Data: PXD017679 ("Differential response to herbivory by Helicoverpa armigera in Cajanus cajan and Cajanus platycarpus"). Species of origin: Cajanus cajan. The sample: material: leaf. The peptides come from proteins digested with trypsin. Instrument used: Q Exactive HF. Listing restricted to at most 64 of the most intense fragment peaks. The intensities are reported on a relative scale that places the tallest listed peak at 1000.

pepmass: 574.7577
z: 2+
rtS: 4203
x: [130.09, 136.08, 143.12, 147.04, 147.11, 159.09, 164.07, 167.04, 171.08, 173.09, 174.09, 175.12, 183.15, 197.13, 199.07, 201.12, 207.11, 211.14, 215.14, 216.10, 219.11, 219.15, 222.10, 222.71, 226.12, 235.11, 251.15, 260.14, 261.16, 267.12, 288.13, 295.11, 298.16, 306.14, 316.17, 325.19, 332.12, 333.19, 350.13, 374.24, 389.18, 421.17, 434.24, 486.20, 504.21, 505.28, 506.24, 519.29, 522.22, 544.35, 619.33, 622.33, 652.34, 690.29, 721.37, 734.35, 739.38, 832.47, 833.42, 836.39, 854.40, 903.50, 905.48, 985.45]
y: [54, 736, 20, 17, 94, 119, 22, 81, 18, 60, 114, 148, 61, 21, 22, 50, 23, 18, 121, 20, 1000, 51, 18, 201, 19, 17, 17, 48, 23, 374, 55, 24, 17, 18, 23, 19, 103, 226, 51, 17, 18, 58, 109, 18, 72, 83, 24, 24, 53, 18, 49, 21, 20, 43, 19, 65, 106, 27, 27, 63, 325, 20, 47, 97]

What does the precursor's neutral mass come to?
1147.501 Da, which is the difference m/z − 1.00728 multiplied by 2.

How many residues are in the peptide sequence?
Residues: 9.

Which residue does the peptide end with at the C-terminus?
K (lysine).

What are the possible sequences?
YMDSFATWK
How sure: 99%

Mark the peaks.
130.09 [y1-17] | 136.08 [Imm-Y] | 147.11 [y1] | 159.09 [Imm-W] | 173.09 [internal AT] | 207.11 [internal SF-28] | 219.11 [internal FA] | 235.11 [internal SF] | 260.14 [internal TW-28] | 267.12 [a2] | 288.13 [internal TW] | 295.11 [b2] | 306.14 [internal SFA] | 316.17 [y2-17] | 332.12 [internal DSF-18] | 333.19 [y2] | 350.13 [internal DSF] | 421.17 [internal DSFA] | 434.24 [y3] | 505.28 [y4] | 506.24 [internal FATW] | 652.34 [y5] | 721.37 [y6-18] | 739.38 [y6] | 836.39 [y7-18] | 854.40 [y7] | 985.45 [y8]

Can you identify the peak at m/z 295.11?
That peak, m/z 295.11, is b2: the first 2 residues (YM), charge 1+.